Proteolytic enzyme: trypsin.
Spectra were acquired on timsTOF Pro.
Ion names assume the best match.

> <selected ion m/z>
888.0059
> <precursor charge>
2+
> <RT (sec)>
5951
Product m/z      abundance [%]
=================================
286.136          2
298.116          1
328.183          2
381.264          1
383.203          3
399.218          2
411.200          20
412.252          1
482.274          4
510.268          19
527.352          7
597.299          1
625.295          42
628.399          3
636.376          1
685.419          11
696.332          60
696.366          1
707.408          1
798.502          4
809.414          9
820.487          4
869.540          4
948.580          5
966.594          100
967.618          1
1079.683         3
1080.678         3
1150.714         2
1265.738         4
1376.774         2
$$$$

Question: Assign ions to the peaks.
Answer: 286.136: int VDA, 298.116: b2, 328.183: int IVD, 383.203: a3, 411.200: b3, 482.274: a4, 510.268: b4, 527.352: y5, 597.299: a5, 625.295: b5, 628.399: y6, 685.419: y7, 696.332: b6, 798.502: y8, 809.414: b7, 869.540: y9, 948.580: y10-H2O, 966.594: y10, 1079.683: y11, 1080.678: y11 M+1, 1150.714: y12, 1265.738: y13

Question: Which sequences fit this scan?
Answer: (pyro)-QWIVDAIPAIGTPVALK
Confidence in the match: 0.99

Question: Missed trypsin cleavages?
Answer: No missed cleavages.

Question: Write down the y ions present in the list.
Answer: y5, y6, y7, y8, y9, y10, y11, y12 and y13.

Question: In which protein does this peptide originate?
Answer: Vitellogenin-1-like (LOC116055247, A0A8D0DBR7, Sander lucioperca), residues 363 to 379.

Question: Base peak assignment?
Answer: What appears at m/z 966.594 is y10, namely the last 10 residues (PAIGTPVALK), charge 1+.